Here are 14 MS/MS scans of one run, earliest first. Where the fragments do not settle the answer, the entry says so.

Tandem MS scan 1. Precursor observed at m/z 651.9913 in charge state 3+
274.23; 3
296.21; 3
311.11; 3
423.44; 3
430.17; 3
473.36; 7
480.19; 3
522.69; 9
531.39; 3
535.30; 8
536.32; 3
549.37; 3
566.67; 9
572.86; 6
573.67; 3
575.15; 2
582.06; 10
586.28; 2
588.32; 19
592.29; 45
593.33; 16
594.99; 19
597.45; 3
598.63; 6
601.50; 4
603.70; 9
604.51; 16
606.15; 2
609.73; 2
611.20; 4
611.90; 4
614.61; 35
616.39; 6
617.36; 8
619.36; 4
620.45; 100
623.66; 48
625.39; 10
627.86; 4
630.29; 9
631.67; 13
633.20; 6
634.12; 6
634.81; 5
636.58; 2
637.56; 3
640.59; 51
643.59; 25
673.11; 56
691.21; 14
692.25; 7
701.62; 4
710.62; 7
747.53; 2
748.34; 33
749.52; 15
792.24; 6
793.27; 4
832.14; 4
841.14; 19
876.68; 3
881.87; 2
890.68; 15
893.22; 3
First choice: [TMT6plex]-M[Oxidation]TAAQPSETTVGNM[Oxidation]VR
Conf.: very high
Precursor error: +1.1 ppm | Matched intensity: 49% | Bonds covered: 9 of 15 | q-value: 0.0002
What each peak is: 274.23 = y2, 535.30 = y4, 592.29 = y5, 691.21 = y6, 603.70 = y11++, 549.37 = b3, 620.45 = b4, 748.34 = b5, 582.06 = b9++, 841.14 = b14++, 890.68 = b15++, 594.99 = y11-H2O++, 673.11 = b11-H2O++, 536.32 = y4 isotope, 593.33 = y5 isotope, 692.25 = y6 isotope, 749.52 = b5 isotope

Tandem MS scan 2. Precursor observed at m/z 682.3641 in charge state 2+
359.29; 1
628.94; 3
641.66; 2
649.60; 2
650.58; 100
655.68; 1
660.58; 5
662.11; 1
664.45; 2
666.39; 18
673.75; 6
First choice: [TMT6plex]-EVTGVNVNM[Oxidation]R
Conf.: low
What each peak is: none made

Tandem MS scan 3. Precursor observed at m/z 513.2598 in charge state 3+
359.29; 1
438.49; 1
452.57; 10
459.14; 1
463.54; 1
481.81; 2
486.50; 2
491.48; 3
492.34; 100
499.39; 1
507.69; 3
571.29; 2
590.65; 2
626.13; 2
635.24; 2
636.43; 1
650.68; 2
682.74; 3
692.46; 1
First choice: [TMT6plex]-SREWDM[Oxidation]EALR
Conf.: high
Precursor error: +1.2 ppm | Matched intensity: 11% | Bonds covered: 3 of 9 | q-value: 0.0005
What each peak is: 452.57 = b5++, 626.13 = b8++, 682.74 = b9++

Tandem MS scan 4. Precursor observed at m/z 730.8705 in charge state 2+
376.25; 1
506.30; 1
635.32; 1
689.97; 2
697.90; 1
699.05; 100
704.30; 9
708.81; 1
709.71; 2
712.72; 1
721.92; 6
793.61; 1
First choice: [TMT6plex]-FEESM[Oxidation]SEK[TMT6plex]
Conf.: high
Precursor error: -0.4 ppm | Matched intensity: 13% | Bonds covered: 1 of 7 | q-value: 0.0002
What each peak is: 376.25 = y1, 704.30 = b4-H2O, 721.92 = precursor-H2O++

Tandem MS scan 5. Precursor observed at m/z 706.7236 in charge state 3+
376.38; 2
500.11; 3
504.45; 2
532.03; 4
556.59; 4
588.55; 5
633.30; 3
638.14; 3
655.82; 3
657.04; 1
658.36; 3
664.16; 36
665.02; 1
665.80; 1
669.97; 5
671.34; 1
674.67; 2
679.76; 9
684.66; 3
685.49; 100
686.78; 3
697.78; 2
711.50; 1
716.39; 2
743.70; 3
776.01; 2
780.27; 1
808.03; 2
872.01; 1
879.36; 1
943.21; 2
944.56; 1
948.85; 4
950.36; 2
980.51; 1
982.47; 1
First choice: [TMT6plex]-K[TMT6plex]M[Oxidation]AQELYM[Oxidation]EQK[TMT6plex]
Conf.: high
Precursor error: +1.0 ppm | Matched intensity: 12% | Bonds covered: 5 of 10 | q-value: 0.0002
What each peak is: 504.45 = y2, 633.30 = y3, 532.03 = b5++, 588.55 = b6++, 669.97 = b7++, 743.70 = b8++, 808.03 = b9++, 716.39 = b2-H2O

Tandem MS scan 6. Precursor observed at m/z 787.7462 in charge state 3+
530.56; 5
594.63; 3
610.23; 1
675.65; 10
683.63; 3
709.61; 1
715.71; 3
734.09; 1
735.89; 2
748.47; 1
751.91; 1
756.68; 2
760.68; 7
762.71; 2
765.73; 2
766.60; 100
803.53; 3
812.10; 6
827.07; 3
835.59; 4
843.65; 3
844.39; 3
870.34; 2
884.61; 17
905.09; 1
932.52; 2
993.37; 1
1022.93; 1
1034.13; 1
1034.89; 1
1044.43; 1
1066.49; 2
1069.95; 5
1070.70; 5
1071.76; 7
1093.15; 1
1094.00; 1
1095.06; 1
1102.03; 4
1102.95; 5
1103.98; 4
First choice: [TMT6plex]-SATADQEFSK[TMT6plex]EDM[Oxidation]AK[TMT6plex]
Conf.: very high
Precursor error: +1.2 ppm | Matched intensity: 20% | Bonds covered: 5 of 14 | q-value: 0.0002
What each peak is: 594.63 = y3, 715.71 = y8++, 844.39 = y10++, 675.65 = b5, 803.53 = b6, 932.52 = b7, 827.07 = b11++, 884.61 = b12++

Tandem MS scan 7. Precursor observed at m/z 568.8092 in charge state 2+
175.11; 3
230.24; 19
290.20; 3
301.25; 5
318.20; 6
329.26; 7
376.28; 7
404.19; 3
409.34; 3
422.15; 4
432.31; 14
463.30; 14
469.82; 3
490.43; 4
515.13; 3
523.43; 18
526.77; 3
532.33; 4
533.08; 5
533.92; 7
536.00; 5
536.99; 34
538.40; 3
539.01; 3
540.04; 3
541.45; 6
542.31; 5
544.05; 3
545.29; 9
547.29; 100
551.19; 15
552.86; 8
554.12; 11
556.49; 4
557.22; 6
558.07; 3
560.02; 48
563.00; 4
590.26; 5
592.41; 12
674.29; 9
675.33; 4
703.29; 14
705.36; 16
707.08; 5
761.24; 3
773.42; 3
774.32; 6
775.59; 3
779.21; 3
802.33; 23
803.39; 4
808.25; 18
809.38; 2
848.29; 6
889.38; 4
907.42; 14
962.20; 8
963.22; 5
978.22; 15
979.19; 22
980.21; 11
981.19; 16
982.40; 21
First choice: [TMT6plex]-VTC[Carbamidomethyl]LVC[Carbamidomethyl]R
Conf.: very high
Precursor error: -0.6 ppm | Matched intensity: 35% | Bonds covered: 5 of 6 | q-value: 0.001
What each peak is: 175.11 = y1, 547.29 = y4, 808.25 = y6, 329.26 = b1, 590.26 = b3, 703.29 = b4, 802.33 = b5, 301.25 = a1, 560.02 = precursor-H2O++, 803.39 = b5 isotope, 809.38 = y6 isotope

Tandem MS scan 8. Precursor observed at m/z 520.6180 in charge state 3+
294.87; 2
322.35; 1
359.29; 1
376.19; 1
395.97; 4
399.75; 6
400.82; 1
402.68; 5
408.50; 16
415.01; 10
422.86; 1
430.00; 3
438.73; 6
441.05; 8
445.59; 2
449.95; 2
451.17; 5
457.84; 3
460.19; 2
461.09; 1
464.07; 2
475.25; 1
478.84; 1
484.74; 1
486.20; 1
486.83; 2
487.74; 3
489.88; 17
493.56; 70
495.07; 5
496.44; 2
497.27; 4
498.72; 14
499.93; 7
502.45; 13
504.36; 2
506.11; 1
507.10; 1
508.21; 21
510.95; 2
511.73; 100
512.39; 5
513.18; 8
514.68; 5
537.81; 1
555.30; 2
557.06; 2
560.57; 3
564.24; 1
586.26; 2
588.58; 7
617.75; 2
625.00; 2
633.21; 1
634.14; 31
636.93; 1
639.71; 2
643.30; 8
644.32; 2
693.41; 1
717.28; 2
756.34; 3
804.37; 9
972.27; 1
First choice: [TMT6plex]-EVQGISEHYLR
Conf.: high
Precursor error: +1.0 ppm | Matched intensity: 9% | Bonds covered: 4 of 10 | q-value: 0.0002
What each peak is: 451.17 = y3, 804.37 = y6, 402.68 = y6++, 487.74 = y8++, 586.26 = b3, 643.30 = b4, 756.34 = b5, 555.30 = b8++, 644.32 = b4 isotope

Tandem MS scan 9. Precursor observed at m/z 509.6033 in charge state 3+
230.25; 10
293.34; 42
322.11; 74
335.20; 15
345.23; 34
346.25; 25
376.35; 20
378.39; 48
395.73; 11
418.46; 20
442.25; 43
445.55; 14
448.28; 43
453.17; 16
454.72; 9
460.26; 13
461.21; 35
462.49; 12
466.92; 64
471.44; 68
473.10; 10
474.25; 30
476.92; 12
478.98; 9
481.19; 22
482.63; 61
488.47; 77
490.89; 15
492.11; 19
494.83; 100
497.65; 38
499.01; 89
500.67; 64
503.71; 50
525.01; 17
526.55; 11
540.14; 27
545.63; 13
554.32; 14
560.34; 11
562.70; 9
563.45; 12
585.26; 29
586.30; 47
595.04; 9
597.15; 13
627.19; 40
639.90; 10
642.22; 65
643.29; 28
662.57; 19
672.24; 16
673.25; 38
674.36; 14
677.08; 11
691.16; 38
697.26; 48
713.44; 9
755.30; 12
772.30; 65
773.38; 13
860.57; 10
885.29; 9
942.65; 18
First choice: [TMT6plex]-QLDGELGHLC[Carbamidomethyl]R
Conf.: very high
Precursor error: +0.4 ppm | Matched intensity: 31% | Bonds covered: 7 of 10 | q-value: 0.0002
What each peak is: 335.20 = y2, 448.28 = y3, 293.34 = y4++, 642.22 = y5, 755.30 = y6, 378.39 = y6++, 586.30 = b3, 772.30 = b5, 885.29 = b6, 942.65 = b7, 540.14 = b8++, 597.15 = b9++, 677.08 = b10++, 453.17 = b2-H2O, 471.44 = y8++ or b2, 585.26 = y4 or y10++, 503.71 = precursor-H2O+++, 773.38 = b5 isotope

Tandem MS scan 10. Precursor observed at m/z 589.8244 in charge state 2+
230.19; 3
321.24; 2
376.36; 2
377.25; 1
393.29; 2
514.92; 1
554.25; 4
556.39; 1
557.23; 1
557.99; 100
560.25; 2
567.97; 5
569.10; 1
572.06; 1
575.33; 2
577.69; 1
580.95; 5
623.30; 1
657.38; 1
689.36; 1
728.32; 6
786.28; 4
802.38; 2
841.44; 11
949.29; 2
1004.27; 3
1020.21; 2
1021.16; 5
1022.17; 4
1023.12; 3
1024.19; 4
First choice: [TMT6plex]-YYTALYR
Conf.: high
Precursor error: +0.7 ppm | Matched intensity: 17% | Bonds covered: 4 of 6 | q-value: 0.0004
What each peak is: 786.28 = y6, 393.29 = b1, 728.32 = b4, 841.44 = b5, 1004.27 = b6, 580.95 = precursor-H2O++

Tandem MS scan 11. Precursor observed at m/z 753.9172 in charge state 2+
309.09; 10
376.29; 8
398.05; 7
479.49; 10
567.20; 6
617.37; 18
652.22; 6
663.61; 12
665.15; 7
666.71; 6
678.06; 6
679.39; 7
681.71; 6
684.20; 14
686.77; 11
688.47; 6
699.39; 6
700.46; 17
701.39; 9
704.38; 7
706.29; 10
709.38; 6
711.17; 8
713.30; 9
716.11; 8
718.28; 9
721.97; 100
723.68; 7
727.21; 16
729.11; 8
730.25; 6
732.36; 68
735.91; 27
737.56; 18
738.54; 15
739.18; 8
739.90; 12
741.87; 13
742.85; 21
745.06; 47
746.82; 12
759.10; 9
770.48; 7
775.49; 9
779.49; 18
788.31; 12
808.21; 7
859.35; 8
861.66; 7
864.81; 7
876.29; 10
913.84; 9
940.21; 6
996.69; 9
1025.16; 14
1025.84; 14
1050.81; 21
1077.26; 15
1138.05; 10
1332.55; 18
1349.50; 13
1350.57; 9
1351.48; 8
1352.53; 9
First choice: [TMT6plex]-TVHNLYLFDR
Conf.: high
Precursor error: +0.3 ppm | Matched intensity: 10% | Bonds covered: 4 of 9 | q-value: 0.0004
What each peak is: 713.30 = y5, 567.20 = b3, 479.49 = b6++, 1332.55 = b9, 745.06 = precursor-H2O++

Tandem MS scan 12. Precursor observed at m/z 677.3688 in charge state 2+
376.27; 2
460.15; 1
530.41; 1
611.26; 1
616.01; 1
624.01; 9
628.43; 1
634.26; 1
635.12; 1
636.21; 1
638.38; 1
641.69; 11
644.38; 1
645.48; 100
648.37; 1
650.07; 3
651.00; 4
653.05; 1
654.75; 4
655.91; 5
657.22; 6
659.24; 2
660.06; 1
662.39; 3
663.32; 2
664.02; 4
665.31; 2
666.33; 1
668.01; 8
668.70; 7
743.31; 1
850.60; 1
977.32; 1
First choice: [TMT6plex]-M[Oxidation]SFGFYK[TMT6plex]
Conf.: high
Precursor error: +1.9 ppm | Matched intensity: 1% | Bonds covered: 0 of 6 | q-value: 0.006
What each peak is: 650.07 = b4-H2O

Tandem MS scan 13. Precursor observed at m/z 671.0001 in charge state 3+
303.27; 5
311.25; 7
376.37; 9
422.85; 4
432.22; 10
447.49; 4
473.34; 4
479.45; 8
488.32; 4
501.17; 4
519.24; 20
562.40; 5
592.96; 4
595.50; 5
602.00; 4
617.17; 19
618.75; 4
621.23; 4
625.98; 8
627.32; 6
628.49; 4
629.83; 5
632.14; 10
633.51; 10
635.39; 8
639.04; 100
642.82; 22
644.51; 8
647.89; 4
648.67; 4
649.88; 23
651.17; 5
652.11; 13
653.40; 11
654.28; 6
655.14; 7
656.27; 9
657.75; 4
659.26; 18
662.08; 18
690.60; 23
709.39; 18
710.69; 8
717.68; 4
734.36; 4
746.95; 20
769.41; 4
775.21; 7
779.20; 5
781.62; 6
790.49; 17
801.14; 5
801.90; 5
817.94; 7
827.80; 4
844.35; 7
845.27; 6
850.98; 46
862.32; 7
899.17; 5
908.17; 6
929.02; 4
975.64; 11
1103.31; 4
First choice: [TMT6plex]-SLDTESLQEM[Oxidation]ISEQR
Conf.: high
Precursor error: +0.3 ppm | Matched intensity: 24% | Bonds covered: 8 of 14 | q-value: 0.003
What each peak is: 303.27 = y2, 432.22 = y3, 519.24 = y4, 632.14 = y5, 618.75 = y10++, 862.32 = b6, 975.64 = b7, 488.32 = b7++, 617.17 = b9++, 690.60 = b10++, 746.95 = b11++, 790.49 = b12++, 479.45 = b7-H2O++

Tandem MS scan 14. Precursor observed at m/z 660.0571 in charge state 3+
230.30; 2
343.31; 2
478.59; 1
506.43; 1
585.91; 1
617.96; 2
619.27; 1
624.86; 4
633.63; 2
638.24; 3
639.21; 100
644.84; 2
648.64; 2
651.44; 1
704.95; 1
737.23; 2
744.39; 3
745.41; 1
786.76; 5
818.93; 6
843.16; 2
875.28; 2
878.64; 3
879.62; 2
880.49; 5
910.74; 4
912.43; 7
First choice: [TMT6plex]-IYISGM[Oxidation]APRPSLAK[TMT6plex]
Conf.: high
Precursor error: +0.4 ppm | Matched intensity: 8% | Bonds covered: 3 of 13 | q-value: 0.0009
What each peak is: 744.39 = y5, 818.93 = y13++, 910.74 = b6, 745.41 = y5 isotope

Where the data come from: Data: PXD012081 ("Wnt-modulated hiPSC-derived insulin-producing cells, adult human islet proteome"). Organism(s): Homo sapiens. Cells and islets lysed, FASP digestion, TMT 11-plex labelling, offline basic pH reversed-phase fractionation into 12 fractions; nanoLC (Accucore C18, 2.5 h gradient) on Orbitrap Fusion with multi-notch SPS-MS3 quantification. Conditions of this sample: run type: fraction series; material: hiPSC-derived pancreatic endocrine cells and adult pancreatic islets (mixed in TMT pool); extract: basic pH reversed-phase peptide fraction. Proteins were subjected to digestion with trypsin. Instrument used: Orbitrap Fusion. Fragmentation used: CID. Expect fragment mass errors of up to 0.5 m/z.